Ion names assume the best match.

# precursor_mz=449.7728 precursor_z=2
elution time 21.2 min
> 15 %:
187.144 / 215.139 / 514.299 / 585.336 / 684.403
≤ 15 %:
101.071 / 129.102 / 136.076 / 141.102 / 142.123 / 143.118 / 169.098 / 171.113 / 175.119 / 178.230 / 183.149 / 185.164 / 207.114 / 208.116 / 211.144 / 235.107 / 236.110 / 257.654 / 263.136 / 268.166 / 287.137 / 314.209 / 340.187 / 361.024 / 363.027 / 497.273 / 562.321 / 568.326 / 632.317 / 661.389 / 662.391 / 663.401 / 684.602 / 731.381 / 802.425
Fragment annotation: {"141.102": "int(AP-CO)", "143.118": "int(VA-CO)", "169.098": "int(AP)", "171.113": "int(VA)", "175.119": "y1", "183.149": "int(PI-CO)", "187.144": "a2", "211.144": "int(PI)", "215.139": "b2", "257.654": "y4(2+)", "268.166": "int(VAP)", "287.137": "y2-NH3", "314.209": "b3", "340.187": "int(PIE)", "497.273": "y4-NH3", "514.299": "y4", "585.336": "y5", "684.403": "y6"}
Top hit: TIVAPIER - 95%
Molecular formula: C40H71N11O12; Precursor mass error: +3.0 ppm; Explained intensity: 85%; Cleavages seen: 4 of 7

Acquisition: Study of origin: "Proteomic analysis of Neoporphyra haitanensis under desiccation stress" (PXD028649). The analysed material came from Pyropia haitanensis. Conditions of this sample: material: thalli; treatment: hydrated (control). The digest was prepared with trypsin. Tandem mass spectra were obtained on Orbitrap Fusion Lumos by means of HCD fragmentation.